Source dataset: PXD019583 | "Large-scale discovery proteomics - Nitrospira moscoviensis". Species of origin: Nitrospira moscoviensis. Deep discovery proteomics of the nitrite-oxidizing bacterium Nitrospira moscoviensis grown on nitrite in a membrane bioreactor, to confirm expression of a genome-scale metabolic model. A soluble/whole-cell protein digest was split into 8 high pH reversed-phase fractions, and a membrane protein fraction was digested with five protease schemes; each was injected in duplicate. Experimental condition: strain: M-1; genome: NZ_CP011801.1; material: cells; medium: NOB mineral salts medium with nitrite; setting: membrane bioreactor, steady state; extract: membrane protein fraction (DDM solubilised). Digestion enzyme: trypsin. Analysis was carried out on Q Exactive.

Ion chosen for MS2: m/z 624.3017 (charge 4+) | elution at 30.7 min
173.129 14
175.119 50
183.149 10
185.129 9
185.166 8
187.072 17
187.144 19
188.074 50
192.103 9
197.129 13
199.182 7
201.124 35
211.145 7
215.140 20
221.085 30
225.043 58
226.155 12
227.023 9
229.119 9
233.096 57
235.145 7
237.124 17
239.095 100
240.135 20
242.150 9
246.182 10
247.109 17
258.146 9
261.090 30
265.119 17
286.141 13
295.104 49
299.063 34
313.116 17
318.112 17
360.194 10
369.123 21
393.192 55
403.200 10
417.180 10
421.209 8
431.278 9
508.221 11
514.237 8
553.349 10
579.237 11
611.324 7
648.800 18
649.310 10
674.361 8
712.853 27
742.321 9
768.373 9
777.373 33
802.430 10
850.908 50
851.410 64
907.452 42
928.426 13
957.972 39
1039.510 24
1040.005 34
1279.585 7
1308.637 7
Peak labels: 175.119 y_1 | 393.192 y_3 | 508.221 y_4 | 742.321 y_6 | 928.426 y_8 | 648.800 y_11(2+) | 712.853 y_12(2+) | 777.373 y_13(2+) | 850.908 y_14(2+) | 907.452 y_15(2+) | 957.972 y_16(2+) | 1039.510 y_17(2+) | 261.090 b_2 | 318.112 b_3 | 417.180 b_4 | 1279.585 y_11-17 | 768.373 y_13-18(2+) | 233.096 a_2 | 286.141 int(EGV) | 421.209 int(GVYT) | 851.410 y_14(2+) iso1 | 1040.005 y_17(2+) iso1
Proposed sequence: MEGVYTLFEKPRDSVSFDSMR
Chance of being right: 99%
Precursor error: +4.4 ppm; Intensity explained: 45%; Cleavages seen: 14 of 20; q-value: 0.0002; From protein: DNA-directed RNA polymerase subunit beta' (rpoC, A0A0K2G9J9); Protein's organism: Nitrospira moscoviensis; Residues the ladder does not order: M1-E2, P11-D13, S14-V15, S16-F17, S19-M20